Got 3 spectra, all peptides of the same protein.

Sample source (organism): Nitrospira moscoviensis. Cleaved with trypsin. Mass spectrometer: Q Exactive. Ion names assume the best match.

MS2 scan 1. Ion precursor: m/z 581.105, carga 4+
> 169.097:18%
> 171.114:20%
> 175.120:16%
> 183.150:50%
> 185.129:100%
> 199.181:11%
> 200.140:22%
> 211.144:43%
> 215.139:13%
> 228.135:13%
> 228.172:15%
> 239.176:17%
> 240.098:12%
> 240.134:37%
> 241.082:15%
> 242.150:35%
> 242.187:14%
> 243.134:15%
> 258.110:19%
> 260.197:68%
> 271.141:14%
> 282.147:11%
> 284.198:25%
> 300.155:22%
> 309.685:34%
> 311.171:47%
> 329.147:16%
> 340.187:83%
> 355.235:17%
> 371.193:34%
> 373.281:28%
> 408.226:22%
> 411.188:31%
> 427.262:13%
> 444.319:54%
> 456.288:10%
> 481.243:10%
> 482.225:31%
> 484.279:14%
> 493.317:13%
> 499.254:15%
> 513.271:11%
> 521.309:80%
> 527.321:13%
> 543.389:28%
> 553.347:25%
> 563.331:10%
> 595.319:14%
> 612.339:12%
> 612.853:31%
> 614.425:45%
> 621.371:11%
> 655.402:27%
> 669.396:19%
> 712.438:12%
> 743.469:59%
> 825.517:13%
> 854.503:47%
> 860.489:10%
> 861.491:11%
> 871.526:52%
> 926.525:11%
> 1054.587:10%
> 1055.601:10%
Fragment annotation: 185.13 is b2, 242.15 is int. AVA, 242.19 is y2-H2O, 260.20 is y2, 271.14 is int. GVN, 282.15 is int. IEG-H2O, 284.20 is b3, 300.16 is int. IEG, 329.15 is int. QEA, 355.24 is int. LLQ, 371.19 is int. LQE, 373.28 is y3, 427.26 is y8-H2O++, 444.32 is y4, 484.28 is int. LLQE, 527.32 is b5, 543.39 is y5, 612.85 is b12++, 614.43 is y6, 669.40 is b13++, 712.44 is b7, 743.47 is y7, 825.52 is b8, 854.50 is y8-NH3, 871.53 is y8
Suggested sequence: IAVKDGKIEGVNLLQEAVAILK
Estimated confidence: very strong

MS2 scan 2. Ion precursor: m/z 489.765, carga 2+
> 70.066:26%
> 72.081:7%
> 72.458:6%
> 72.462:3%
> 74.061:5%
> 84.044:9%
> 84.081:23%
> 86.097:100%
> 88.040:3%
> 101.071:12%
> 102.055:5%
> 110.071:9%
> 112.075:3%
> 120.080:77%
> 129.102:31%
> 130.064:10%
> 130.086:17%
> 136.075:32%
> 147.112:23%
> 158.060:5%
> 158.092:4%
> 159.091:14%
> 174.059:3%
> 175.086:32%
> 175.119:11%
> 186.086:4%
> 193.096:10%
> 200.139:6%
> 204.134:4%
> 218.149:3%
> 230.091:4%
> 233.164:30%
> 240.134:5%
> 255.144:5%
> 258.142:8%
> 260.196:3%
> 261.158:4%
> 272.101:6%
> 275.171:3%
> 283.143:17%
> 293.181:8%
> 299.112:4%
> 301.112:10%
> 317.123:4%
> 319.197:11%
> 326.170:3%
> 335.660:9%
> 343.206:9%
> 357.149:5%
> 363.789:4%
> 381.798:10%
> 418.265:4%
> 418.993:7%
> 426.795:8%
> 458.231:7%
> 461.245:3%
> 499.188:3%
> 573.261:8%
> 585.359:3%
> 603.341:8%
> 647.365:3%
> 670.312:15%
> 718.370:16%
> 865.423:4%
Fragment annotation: 72.08 is immonium V, 74.06 is immonium T, 84.04 is immonium Q-NH3, 84.08 is immonium K-NH3, 86.10 is immonium L/I, 88.04 is immonium D, 101.07 is immonium Q, 120.08 is immonium F, 129.10 is y1-H2O, 130.09 is y1-NH3, 147.11 is y1, 158.09 is int. GQ-CO, 186.09 is int. GQ, 200.14 is y2-H2O, 218.15 is y2, 233.16 is a2, 261.16 is b2, 301.11 is int. DGQ, 319.20 is y3, 418.27 is y4, 603.34 is y6, 718.37 is y7
Suggested sequence: LFDGQVTAK
Estimated confidence: very strong
Another precursor seems to contribute: FYPDDAPR [z=2] - 175.12 is y1, 343.21 is y3, 458.23 is y4, 573.26 is y5, 670.31 is y6

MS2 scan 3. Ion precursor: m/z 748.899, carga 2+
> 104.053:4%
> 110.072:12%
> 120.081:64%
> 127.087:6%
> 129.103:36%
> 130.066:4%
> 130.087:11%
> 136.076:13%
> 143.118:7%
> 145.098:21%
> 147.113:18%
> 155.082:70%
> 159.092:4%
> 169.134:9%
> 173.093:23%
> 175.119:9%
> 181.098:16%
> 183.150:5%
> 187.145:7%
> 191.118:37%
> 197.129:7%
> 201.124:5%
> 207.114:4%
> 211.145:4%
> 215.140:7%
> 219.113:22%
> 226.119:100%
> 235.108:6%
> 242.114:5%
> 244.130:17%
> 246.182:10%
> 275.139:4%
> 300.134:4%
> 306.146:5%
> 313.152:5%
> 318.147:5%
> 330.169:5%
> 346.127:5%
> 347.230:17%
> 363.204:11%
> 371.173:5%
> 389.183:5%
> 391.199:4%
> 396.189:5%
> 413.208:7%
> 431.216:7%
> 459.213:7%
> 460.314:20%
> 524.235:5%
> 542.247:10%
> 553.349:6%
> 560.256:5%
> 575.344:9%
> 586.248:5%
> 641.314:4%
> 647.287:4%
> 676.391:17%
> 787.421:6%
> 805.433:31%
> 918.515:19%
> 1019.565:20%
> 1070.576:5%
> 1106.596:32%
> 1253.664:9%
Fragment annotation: 120.08 is immonium F, 129.10 is y1-H2O, 130.09 is y1-NH3, 145.10 is a2, 147.11 is y1, 155.08 is b2-H2O, 173.09 is b2, 187.15 is int. TI-CO, 191.12 is int. AF-CO, 197.13 is int. TI-H2O, 201.12 is int. TV, 207.11 is int. FS-CO, 215.14 is int. TI, 219.11 is int. AF, 226.12 is b3-H2O, 235.11 is int. FS, 244.13 is b3, 246.18 is y2, 306.15 is int. AFS, 330.17 is int. TDL, 346.13 is int. ETD, 347.23 is y3, 363.20 is a4, 391.20 is b4, 431.22 is int. STIE, 459.21 is int. IETD, 460.31 is y4, 575.34 is y5, 676.39 is y6, 787.42 is y7-H2O, 805.43 is y7, 918.52 is y8, 1019.57 is y9, 1106.60 is y10, 1253.66 is y11
Suggested sequence: ATAFSTIETDLTVK
Estimated confidence: very strong

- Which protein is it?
  AsmA domain-containing protein (NITMOv2_0201, A0A0K2G6P0).

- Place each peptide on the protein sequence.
  LFDGQVTAK (302-310), IAVKDGKIEGVNLLQEAVAILK (377-398), ATAFSTIETDLTVK (409-422).

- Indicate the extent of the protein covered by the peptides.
  The peptides include 45 of the 549 residues of the protein (8%).